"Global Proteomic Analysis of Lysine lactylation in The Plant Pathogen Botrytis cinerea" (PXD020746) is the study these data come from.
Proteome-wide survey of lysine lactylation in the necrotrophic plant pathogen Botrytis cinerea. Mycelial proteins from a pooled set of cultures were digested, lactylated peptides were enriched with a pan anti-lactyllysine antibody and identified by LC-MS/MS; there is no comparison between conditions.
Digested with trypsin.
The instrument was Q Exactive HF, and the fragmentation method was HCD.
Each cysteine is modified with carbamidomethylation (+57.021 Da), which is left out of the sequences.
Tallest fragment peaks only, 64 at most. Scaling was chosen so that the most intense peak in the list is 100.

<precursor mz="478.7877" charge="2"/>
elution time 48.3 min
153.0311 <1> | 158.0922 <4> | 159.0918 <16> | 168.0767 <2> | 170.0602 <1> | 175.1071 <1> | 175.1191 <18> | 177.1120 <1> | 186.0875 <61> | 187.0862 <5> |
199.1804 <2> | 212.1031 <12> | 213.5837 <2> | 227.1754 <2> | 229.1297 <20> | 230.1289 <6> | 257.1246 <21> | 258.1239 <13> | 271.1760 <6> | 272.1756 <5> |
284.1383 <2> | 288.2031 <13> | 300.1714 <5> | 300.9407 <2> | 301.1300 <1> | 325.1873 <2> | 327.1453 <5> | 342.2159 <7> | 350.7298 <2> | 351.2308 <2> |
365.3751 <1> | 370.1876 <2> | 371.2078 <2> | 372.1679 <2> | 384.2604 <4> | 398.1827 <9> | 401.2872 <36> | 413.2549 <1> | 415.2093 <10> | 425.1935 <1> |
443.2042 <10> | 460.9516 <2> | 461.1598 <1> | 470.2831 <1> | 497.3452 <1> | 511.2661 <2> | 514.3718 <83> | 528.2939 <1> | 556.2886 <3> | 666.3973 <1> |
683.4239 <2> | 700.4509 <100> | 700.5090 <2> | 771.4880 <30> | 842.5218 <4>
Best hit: GGAAWIILR
Estimated confidence: 99%
Competing matches: none found
Modifications: none; Elemental formula: C45H73N13O10; Calculated mass: 955.5603 Da; Precursor error: +0.5 ppm; Intensity explained: 89%; Backbone bonds with an ion: 7 of 8; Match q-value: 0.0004; Order taken from the database: none
Peaks accounted for:
  700.4509 y5
  514.3718 y4
  186.0875 b3
  401.2872 y3
  771.4880 y6
  257.1246 b4
  229.1297 a4
  175.1191 y1
  159.0918 W immonium
  288.2031 y2
  258.1239 int AW
  443.2042 b5
  415.2093 a5
  342.2159 y5-NH3 2+
  271.1760 y2-NH3
  230.1289 int AW-CO
  300.1714 int WI
  272.1756 int WI-CO
  158.0922 a3
  842.5218 y7
  384.2604 y3-NH3
  556.2886 b6
  199.1804 int II-CO
  683.4239 y5-NH3
  371.2078 int AWI
  227.1754 int II
  350.7298 y5 2+
  168.0767 b3-H2O
  413.2549 y7-NH3 2+
  528.2939 a6
  425.1935 b5-H2O
  497.3452 y4-NH3